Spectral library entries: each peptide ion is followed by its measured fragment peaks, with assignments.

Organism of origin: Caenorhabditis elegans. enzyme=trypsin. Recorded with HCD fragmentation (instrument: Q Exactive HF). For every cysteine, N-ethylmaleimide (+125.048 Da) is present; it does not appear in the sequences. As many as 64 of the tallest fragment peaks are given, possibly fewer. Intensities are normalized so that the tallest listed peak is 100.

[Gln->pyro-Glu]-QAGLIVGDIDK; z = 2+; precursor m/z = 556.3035
- 911.556 | 5
- 759.426 | 13 [y7]
- 755.468 | 5
- 725.493 | 3
- 656.398 | 3
- 646.341 | 24 [y6]
- 547.273 | 17 [y5]
- 466.267 | 5 [b5]
- 442.303 | 4
- 438.272 | 6 [a5]
- 386.244 | 5
- 375.224 | 5 [y3]
- 366.228 | 3
- 353.182 | 18 [b4]
- 328.223 | 14
- 325.187 | 22 [a4]
- 323.702 | 7
- 316.150 | 2
- 310.213 | 3
- 282.182 | 5
- 272.124 | 3 [VGD internal]
- 262.140 | 8 [y2]
- 247.075 | 3
- 244.129 | 3 [y2-18]
- 244.093 | 8
- 232.129 | 4
- 229.155 | 4
- 229.118 | 4
- 227.175 | 3
- 226.119 | 2
- 215.139 | 13
- 213.160 | 3
- 211.144 | 6
- 201.123 | 8
- 199.180 | 3
- 197.129 | 5
- 195.113 | 7
- 187.144 | 4
- 187.108 | 3
- 185.165 | 5
- 184.073 | 5
- 183.149 | 4
- 173.129 | 17
- 171.113 | 3
- 169.097 | 3
- 166.086 | 3
- 147.113 | 7 [y1]
- 143.118 | 7
- 136.076 | 8
- 133.061 | 12
- 132.102 | 2
- 130.086 | 3 [y1-17]
- 129.102 | 18 [y1-18]
- 120.081 | 22
- 120.045 | 8
- 116.071 | 6
- 115.051 | 7
- 110.072 | 11
- 102.055 | 5
- 101.071 | 3 [imm(Q)]
- 87.056 | 5
- 86.097 | 100 [imm(L/I)]
- 84.081 | 18 [imm(K-17)]
- 84.045 | 4 [a1]
Confidence in the match: 99%

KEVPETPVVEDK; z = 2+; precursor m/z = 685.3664
- 1241.627 | 11 [y11]
- 1223.617 | 4 [b11]
- 1112.584 | 20 [y10]
- 1108.592 | 4 [b10]
- 1013.516 | 100 [y9]
- 995.506 | 4 [y9-18]
- 979.548 | 4 [b9]
- 919.955 | 6
- 916.465 | 5 [y8]
- 880.480 | 5 [b8]
- 867.410 | 6
- 787.421 | 10 [y7]
- 752.382 | 5
- 676.851 | 4 [precursor-17^2+]
- 623.339 | 7 [PETPVV internal]
- 605.329 | 4
- 585.282 | 3
- 556.801 | 4 [y10^2+]
- 540.266 | 4 [PVVED internal]
- 524.273 | 5 [PETPV internal]
- 515.246 | 13
- 507.261 | 16 [y9^2+]
- 490.251 | 10 [y4]
- 485.758 | 3
- 482.284 | 4
- 439.194 | 5
- 426.235 | 4
- 408.224 | 6
- 400.198 | 4
- 391.182 | 8 [y3]
- 373.172 | 6 [y3-18]
- 369.199 | 7
- 357.213 | 57 [b3]
- 340.187 | 7 [b3-17]
- 339.203 | 21 [b3-18]
- 329.218 | 8 [a3]
- 328.150 | 6 [PET internal]
- 279.134 | 5
- 262.140 | 18 [y2]
- 258.145 | 13 [b2]
- 244.129 | 3 [y2-18]
- 241.118 | 6 [b2-17]
- 241.082 | 3
- 240.134 | 26 [b2-18]
- 232.140 | 10
- 229.118 | 3 [EV internal]
- 227.103 | 5 [PE internal]
- 215.139 | 11
- 201.123 | 3 [EV-28 internal]
- 197.129 | 4 [VP internal]
- 187.144 | 36
- 183.149 | 15
- 175.119 | 3
- 147.113 | 10 [y1]
- 144.066 | 6
- 136.076 | 7
- 130.086 | 4 [y1-17]
- 129.102 | 50 [y1-18]
- 126.055 | 5
- 112.614 | 4
- 110.072 | 4
- 102.055 | 5 [imm(E)]
- 101.108 | 12 [a1]
- 101.071 | 5
Confidence in the match: 99%

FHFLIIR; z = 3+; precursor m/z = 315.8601
- 545.287 | 5 [b4]
- 517.293 | 2 [a4]
- 432.203 | 37 [b3]
- 426.214 | 5
- 414.192 | 2 [b3-18]
- 401.287 | 14 [y3]
- 399.752 | 1 [y6^2+]
- 398.219 | 1 [HFL internal]
- 370.223 | 1
- 353.197 | 2
- 313.129 | 1
- 288.203 | 55 [y2]
- 285.134 | 32 [b2]
- 271.176 | 5 [y2-17]
- 268.108 | 4
- 259.150 | 11
- 257.140 | 3 [a2]
- 255.154 | 4
- 253.166 | 1
- 242.122 | 4
- 241.118 | 1
- 213.066 | 3
- 201.147 | 1 [y3^2+]
- 199.180 | 2
- 198.132 | 4
- 197.128 | 2
- 181.097 | 1
- 175.119 | 24 [y1]
- 166.061 | 2
- 158.092 | 2 [y1-17]
- 156.113 | 4
- 147.044 | 1
- 132.102 | 1
- 121.065 | 4
- 120.081 | 14 [imm(F)]
- 116.071 | 2
- 110.072 | 4 [imm(H)]
- 97.197 | 1
- 86.097 | 100 [imm(L/I)]
- 84.081 | 3
- 70.066 | 2
- 69.071 | 5
Confidence in the match: 98%

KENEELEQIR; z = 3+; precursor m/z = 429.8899
- 743.356 | 17 [b6]
- 725.346 | 6 [b6-18]
- 658.388 | 41 [y5]
- 630.273 | 52 [b5]
- 613.248 | 12 [b5-17]
- 612.262 | 16 [b5-18]
- 562.258 | 13
- 545.304 | 100 [y4]
- 527.294 | 38 [y4-18]
- 510.268 | 7
- 501.230 | 27 [b4]
- 484.200 | 9 [b4-17]
- 483.222 | 10 [b4-18]
- 466.191 | 6
- 447.231 | 6
- 416.262 | 72 [y3]
- 411.272 | 7
- 399.235 | 15 [y3-17]
- 387.271 | 14
- 373.135 | 13 [ENE internal]
- 372.186 | 11 [b3]
- 355.161 | 9 [b3-17]
- 341.218 | 14
- 332.229 | 21
- 313.224 | 10
- 301.187 | 7
- 288.203 | 26 [y2]
- 284.197 | 8
- 283.176 | 56
- 271.177 | 10 [y2-17]
- 268.165 | 15
- 260.160 | 15
- 258.145 | 6 [b2]
- 257.161 | 6
- 255.181 | 11
- 244.093 | 6 [EN internal]
- 240.134 | 7 [b2-18]
- 240.098 | 7
- 228.134 | 62
- 215.139 | 8
- 214.119 | 15
- 213.160 | 8
- 203.139 | 22
- 203.102 | 11
- 197.128 | 10
- 185.129 | 8
- 183.113 | 7
- 175.119 | 52 [y1]
- 171.113 | 18
- 169.097 | 9
- 158.093 | 9 [y1-17]
- 147.113 | 9
- 143.118 | 8
- 141.102 | 11
- 136.076 | 13
- 130.050 | 12
- 129.102 | 19
- 129.066 | 8
- 120.081 | 6
- 116.071 | 29
- 115.087 | 14
- 110.072 | 8
- 102.055 | 84 [imm(E)]
- 101.071 | 9 [imm(Q)]
Confidence in the match: 99%